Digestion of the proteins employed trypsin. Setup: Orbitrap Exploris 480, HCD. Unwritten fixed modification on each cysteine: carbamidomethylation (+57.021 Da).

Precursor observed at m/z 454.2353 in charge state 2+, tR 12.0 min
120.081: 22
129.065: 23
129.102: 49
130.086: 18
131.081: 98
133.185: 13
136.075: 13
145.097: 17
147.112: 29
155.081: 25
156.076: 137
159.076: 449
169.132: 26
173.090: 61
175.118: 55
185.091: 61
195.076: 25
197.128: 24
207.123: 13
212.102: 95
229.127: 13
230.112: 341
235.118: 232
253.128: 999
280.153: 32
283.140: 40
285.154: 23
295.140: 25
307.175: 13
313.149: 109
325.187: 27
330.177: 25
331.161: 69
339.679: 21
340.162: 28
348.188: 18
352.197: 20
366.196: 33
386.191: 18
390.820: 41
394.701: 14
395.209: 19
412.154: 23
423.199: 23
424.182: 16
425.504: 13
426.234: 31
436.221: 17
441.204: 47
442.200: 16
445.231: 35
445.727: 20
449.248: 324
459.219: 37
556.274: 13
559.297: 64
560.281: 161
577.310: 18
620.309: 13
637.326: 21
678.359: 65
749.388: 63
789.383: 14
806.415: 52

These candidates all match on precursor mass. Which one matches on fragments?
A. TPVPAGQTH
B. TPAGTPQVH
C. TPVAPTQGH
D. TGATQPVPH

TGATQPVPH (D). b and y ions matched in the spectrum: 3 for A, 2 for B, 3 for C and 14 for D.

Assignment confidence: 99%
What each peak is:
- 253.128: y2
- 159.076: b2
- 230.112: b3
- 449.248: y4
- 235.118: y2-H2O
- 560.281: y5-NH3
- 156.076: y1
- 313.149: b4-H2O
- 131.081: a2
- 212.102: b3-H2O
- 331.161: b4
- 678.359: y6
- 749.388: y7
- 173.090: AT internal
- 806.415: y8
- 441.204: b5-H2O
- 459.219: b5
- 445.231: precursor-H2O(2+)
- 366.196: y7-H2O(2+)
- 426.234: TQPV internal
- 325.187: QPV internal
- 169.132: PV-CO internal
- 155.081: AT-H2O internal
- 197.128: PV internal
- 129.065: GA internal
- 637.326: b7-H2O
- 339.679: y6(2+)
- 352.197: y3
- 445.727: precursor-NH3(2+)
- 577.310: y5
- 145.097: AT-CO internal
- 442.200: b5-NH3
- 394.701: y8-H2O(2+)
- 789.383: y8-NH3
- 556.274: b6